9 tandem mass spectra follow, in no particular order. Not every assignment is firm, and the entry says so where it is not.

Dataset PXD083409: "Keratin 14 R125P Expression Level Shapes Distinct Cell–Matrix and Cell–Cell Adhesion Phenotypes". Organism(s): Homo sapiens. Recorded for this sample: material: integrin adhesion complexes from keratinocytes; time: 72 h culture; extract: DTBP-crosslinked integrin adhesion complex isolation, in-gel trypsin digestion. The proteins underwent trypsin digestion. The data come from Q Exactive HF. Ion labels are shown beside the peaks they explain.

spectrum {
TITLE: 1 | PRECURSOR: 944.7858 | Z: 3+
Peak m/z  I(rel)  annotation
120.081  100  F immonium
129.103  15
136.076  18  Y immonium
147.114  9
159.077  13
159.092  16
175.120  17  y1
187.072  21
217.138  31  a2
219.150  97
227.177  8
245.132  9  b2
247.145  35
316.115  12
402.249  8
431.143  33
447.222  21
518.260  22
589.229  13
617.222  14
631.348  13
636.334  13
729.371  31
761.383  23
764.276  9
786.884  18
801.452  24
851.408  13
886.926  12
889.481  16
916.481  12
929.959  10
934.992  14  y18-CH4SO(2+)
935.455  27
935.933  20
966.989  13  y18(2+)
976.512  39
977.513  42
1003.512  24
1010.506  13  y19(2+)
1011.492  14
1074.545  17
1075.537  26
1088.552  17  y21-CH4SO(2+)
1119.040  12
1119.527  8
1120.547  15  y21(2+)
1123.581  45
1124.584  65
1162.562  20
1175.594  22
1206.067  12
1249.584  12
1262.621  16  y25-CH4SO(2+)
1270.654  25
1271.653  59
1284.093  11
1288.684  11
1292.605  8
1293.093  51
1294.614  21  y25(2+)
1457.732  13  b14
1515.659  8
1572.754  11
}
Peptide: MLSGGFGYSPFLSITDGNM[+15.9949]PGTRPASR, probability 20% / MLSGGFGYSPFLSITDGNMP[+15.9949]GTRPASR, probability 15%
Positional isomers that this scan does not fully resolve.

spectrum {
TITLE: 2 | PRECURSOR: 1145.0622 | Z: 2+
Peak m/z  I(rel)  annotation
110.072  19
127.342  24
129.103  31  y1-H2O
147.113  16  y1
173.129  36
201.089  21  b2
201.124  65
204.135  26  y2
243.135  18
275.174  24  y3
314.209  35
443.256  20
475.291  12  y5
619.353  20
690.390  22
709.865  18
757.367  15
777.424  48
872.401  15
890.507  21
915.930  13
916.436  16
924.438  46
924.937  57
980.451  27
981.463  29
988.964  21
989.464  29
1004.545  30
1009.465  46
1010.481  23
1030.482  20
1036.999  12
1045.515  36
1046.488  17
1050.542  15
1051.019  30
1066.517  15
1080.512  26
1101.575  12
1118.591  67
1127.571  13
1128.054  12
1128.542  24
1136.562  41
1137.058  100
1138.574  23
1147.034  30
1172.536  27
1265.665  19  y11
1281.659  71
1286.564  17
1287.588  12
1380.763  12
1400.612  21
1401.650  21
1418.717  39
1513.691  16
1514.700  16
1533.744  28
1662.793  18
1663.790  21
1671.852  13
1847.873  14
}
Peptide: AEAESMYQIKYEELQSLAGK selected as M+1, probability 25% / AEAESMYQIKYEELQ[+0.9840]SLAGK, probability 5%
The extra dalton could be deamidation or an isotope peak.

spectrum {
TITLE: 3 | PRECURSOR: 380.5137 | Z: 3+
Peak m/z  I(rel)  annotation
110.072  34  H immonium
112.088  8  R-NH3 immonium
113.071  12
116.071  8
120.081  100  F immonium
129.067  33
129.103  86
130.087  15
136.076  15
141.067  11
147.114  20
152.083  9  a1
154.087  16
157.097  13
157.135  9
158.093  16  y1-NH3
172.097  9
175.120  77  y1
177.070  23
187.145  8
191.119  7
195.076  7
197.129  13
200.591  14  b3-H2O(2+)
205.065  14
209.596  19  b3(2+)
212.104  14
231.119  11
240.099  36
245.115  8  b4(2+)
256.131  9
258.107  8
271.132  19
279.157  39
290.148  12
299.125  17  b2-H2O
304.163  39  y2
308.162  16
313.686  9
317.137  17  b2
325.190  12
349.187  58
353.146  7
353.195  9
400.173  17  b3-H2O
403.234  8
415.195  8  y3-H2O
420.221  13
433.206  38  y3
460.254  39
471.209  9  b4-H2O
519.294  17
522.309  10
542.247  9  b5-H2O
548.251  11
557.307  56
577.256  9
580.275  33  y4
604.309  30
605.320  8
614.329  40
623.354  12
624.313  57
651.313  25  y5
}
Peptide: [+42.0106]-HHTAAFEER, probability 85%
Error: +3.2 ppm
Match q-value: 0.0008
Residues whose order the peaks leave open: H1-H2

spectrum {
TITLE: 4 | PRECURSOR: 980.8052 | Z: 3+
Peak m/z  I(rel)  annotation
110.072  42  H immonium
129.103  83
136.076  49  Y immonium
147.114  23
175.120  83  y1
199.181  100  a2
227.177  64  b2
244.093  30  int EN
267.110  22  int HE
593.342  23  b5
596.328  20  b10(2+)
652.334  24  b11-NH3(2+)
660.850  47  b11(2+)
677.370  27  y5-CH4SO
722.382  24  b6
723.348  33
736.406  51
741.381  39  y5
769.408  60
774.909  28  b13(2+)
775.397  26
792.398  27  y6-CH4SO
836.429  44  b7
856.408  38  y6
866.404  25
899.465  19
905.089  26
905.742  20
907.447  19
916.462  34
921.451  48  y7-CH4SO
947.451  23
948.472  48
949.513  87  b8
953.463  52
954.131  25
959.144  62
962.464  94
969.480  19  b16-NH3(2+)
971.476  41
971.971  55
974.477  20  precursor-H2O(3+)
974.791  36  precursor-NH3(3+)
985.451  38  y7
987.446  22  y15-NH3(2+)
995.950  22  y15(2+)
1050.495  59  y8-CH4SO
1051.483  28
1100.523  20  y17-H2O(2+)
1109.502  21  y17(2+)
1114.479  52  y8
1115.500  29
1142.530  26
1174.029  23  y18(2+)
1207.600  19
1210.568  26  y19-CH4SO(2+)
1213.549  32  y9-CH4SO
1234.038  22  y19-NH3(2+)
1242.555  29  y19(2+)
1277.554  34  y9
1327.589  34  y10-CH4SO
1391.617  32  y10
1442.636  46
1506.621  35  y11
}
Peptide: LLTQHENIKNEIDNYEEDYQKM[+15.9949]R selected as M+1, probability 99%
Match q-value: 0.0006
Residues whose order the peaks leave open: T3-Q4, K9-N10, Y19-M22

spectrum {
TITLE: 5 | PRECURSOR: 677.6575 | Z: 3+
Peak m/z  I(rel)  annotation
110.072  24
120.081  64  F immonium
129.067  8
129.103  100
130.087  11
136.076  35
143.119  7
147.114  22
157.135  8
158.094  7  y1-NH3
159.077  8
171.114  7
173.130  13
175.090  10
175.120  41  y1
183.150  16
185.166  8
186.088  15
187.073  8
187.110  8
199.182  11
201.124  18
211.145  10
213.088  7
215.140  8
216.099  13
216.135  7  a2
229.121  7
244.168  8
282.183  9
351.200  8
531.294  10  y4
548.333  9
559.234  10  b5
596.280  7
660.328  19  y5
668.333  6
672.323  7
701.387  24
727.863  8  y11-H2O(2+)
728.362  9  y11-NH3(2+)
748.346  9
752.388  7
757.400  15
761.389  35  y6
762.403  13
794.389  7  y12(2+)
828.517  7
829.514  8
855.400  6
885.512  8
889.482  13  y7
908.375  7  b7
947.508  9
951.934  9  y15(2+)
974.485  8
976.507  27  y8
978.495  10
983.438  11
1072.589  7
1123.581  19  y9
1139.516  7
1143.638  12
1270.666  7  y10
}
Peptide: KDAEDW[+15.9949]FFSKTEELNR, probability 90%
Error: +6.2 ppm
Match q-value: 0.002
Residues whose order the peaks leave open: D2-E4, E13-N15

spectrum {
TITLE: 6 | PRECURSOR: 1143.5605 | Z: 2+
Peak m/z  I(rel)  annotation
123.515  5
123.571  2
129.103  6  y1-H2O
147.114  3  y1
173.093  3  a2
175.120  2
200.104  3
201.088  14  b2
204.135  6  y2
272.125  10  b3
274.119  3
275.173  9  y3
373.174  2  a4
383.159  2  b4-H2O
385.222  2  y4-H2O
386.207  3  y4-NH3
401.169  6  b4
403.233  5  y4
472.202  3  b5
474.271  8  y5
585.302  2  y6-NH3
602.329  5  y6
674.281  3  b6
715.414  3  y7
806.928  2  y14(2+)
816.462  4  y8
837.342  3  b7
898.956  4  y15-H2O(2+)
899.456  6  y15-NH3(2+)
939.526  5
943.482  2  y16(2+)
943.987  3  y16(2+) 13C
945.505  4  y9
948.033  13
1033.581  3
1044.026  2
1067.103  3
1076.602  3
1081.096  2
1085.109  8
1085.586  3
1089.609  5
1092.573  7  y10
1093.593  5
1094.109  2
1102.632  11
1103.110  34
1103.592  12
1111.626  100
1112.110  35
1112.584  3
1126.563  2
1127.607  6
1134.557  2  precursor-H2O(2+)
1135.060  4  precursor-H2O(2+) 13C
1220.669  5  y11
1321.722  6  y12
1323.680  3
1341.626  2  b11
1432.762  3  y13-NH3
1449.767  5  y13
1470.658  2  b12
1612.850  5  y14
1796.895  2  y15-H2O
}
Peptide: AEAEAW[+15.9949]YQTKFETLQAQAGK, probability 90%
Error: +4.4 ppm
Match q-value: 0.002
Residues whose order the peaks leave open: A1-E2

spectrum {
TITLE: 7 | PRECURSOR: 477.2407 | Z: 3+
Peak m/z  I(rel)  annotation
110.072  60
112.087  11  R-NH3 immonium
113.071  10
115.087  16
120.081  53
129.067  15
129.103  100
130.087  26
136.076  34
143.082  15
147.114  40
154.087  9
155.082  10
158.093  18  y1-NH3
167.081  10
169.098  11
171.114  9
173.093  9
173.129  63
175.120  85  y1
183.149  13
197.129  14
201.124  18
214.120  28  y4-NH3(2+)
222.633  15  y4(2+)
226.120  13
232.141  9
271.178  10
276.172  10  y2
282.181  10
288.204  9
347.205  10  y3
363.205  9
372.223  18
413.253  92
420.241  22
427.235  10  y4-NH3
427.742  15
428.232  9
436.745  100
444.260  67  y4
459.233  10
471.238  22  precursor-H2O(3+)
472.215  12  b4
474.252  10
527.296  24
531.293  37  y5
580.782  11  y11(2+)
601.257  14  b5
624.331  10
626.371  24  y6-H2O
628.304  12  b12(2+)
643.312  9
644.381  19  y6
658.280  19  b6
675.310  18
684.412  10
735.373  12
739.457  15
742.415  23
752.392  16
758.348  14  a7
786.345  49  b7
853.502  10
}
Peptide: [+42.0106]-ARSDEGQLSPATR, probability 80%

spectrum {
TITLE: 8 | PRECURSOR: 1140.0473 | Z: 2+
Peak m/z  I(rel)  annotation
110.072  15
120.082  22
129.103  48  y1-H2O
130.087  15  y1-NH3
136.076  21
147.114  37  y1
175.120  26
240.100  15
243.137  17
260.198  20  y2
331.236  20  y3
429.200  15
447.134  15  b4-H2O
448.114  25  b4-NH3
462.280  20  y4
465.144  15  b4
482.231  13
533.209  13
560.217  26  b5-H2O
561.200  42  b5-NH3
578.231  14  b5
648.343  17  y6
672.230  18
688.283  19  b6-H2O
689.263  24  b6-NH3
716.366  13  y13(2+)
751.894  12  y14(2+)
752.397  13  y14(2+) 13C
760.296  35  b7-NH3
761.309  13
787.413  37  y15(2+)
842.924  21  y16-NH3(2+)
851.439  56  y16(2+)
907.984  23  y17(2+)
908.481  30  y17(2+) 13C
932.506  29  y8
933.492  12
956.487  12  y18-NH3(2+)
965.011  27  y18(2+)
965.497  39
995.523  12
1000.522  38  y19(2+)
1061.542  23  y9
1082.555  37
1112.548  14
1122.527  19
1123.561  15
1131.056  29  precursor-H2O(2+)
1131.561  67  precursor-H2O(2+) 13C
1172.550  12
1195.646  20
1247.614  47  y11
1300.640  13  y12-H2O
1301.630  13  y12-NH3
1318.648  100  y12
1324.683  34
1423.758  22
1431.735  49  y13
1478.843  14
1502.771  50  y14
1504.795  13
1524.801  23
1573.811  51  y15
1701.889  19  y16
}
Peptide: QC[+47.9847]ANLQAAIADAEQRGEMALK, probability 90%
Error: +5.2 ppm
Residues whose order the peaks leave open: Q1-C2, D11-A12, Q14-R15, G16-E17

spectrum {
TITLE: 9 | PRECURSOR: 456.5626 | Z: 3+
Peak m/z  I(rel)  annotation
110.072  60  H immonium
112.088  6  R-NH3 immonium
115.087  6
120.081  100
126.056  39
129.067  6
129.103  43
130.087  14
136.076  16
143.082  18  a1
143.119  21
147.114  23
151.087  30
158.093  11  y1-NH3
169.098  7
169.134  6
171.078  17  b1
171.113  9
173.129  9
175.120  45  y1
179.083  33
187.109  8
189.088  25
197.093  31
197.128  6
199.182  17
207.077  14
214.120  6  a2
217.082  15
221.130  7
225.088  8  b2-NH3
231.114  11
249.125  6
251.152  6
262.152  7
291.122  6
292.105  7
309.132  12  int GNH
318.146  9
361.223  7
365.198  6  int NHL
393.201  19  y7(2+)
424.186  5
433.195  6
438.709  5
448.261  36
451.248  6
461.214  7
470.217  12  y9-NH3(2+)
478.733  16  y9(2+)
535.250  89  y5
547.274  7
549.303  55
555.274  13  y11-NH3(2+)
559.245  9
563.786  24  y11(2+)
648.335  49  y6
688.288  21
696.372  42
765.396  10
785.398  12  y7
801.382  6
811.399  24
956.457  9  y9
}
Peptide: [+42.0106]-QAGLGNHLSGSER, probability 85%
Error: +5.1 ppm
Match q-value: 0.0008
Residues whose order the peaks leave open: G3-L4, G5-N6, S9-E12